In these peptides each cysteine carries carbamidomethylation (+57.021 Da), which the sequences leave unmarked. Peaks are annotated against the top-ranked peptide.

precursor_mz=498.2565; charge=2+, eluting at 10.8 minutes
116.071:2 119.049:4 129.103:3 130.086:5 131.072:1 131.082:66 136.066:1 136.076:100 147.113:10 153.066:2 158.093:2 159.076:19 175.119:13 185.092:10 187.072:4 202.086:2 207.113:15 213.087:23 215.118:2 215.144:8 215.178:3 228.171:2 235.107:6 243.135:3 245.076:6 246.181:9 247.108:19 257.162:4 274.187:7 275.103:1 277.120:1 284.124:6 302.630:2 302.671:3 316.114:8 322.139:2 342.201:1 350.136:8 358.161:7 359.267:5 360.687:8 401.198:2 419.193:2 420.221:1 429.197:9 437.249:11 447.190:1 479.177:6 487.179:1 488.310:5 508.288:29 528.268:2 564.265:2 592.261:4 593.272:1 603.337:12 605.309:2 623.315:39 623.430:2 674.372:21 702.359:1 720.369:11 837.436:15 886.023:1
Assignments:
136.076  immonium Y
131.082  a2
674.372  y6
159.076  b2
207.113  AY-CO internal
837.436  y7
603.337  y5
147.113  y1
429.197  ADEL internal
246.181  y2
316.114  ADE internal
350.136  YAD internal
358.161  DEL internal
245.076  DE internal
235.107  AY internal
479.177  YADE internal
488.310  y4
130.086  y1-NH3
359.267  y3
187.072  AD internal
129.103  y1-H2O
243.135  EL internal
228.171  y2-H2O
322.139  b3
342.201  ELV internal
Putative IDs:
* SAYADELVK 0.99
Chemical formula: C44H70N10O16
Mass error: +1.3 ppm
Share of listed intensity explained: 59%
Cleavages seen: 7 of 8
From protein: Fructose-bisphosphate aldolase (LOC100836194, I1IN47)
Measured neutral mass: 994.498 Da
Peptide ends: one end was not made by the enzyme
Residues the ladder does not order: S1-A2

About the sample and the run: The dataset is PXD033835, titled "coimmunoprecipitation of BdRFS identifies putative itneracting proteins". The sample was prepared from Brachypodium distachyon. Conditions of this sample: material: leaf; health: healthy; extract: co-immunoprecipitation eluate, in-gel trypsin digest. Enzyme used for proteolysis: trypsin. Fragmentation: HCD; instrument: Q Exactive HF.